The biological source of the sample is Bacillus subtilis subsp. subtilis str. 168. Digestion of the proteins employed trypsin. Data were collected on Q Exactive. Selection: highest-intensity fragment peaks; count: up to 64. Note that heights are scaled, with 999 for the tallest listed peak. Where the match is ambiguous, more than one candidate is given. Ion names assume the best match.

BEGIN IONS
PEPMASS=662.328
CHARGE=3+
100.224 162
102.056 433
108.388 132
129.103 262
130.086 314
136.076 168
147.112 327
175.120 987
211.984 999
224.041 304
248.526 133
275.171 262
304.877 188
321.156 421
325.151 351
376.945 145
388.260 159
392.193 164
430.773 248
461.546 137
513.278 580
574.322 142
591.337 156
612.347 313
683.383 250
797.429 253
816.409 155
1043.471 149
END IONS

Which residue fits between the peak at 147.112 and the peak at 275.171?
The interval measures 128.059 and matches glutamine (Q), residue mass 128.059.

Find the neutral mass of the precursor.
Taking the proton mass 1.00728 off the m/z and then multiplying by 3 gives 1983.962 Da.

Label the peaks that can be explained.
- 147.11: y1 +K
- 275.17: y2 +Q
- 388.26: y3 +L
- 574.32: y5 +DA
- 816.41: y7 +NQ
- 513.28: b4
- 612.35: b5 +V
- 683.38: b6 +A
- 797.43: b7 +N
- 129.10: y1-H2O
- 130.09: y1-NH3
- 102.06: imm. E

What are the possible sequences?
IRNEVANEENNQDALQK - 0.99